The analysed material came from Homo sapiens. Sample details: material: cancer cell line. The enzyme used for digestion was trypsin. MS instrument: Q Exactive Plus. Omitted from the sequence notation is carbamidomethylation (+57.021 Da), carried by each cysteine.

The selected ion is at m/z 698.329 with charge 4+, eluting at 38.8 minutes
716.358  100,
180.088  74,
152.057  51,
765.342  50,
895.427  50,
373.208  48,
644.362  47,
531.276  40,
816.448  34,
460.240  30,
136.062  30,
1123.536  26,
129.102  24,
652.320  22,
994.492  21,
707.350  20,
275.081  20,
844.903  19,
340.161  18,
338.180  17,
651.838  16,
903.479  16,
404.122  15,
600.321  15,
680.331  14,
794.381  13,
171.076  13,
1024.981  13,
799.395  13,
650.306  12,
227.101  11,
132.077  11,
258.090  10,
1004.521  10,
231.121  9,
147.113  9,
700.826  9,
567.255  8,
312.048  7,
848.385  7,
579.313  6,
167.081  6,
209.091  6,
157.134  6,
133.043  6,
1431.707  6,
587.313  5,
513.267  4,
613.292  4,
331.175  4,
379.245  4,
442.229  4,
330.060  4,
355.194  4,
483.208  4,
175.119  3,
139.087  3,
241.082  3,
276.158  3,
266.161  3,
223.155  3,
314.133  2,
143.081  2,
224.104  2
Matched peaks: y1 +K = 147.11 | y2 +E = 276.16 | y3 +P = 373.21 | y4 +S = 460.24 | y5 +A = 531.28 | y6 +I = 644.36 | y8 +TA = 816.45 | y9 +S = 903.48 | y10 +T = 1004.52 | b2 +KH = 266.16 | b3 +I = 379.25 | b11^2+ = 700.83 | b12^2+ +E = 765.34 | y1-H2O = 129.10 | y3-H2O = 355.19 | y4-H2O = 442.23 | y5-H2O = 513.27 | b10-H3PO4^2+ = 587.31 | b11-H3PO4^2+ = 651.84 | b12-H3PO4 = 1431.71 | b12-H3PO4^2+ = 716.36 | b14-H3PO4^2+ = 844.90 | b15-H3PO4^2+ = 895.43 | b18-H3PO4^2+ = 1024.98 | internal EP-H2O = 209.09 | internal EP = 227.10 | internal PC = 258.09 | internal SPE = 314.13 | immonium C(cam) = 133.04
Peptide call: KHIKEEPLS[Phospho]EEEPCTSTAIASPEK
Conf.: very high, 99%
Competing matches: none close
Mods: phosphorylation on S9; Monoisotopic mass: 2789.2831 Da; Matched intensity: 55%; Bonds covered: 13 of 23; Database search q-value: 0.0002; Protein: Nucleolar protein 58 (NOP58, Q9Y2X3); Protein positions: 494-517; Observed mass: 2789.287 Da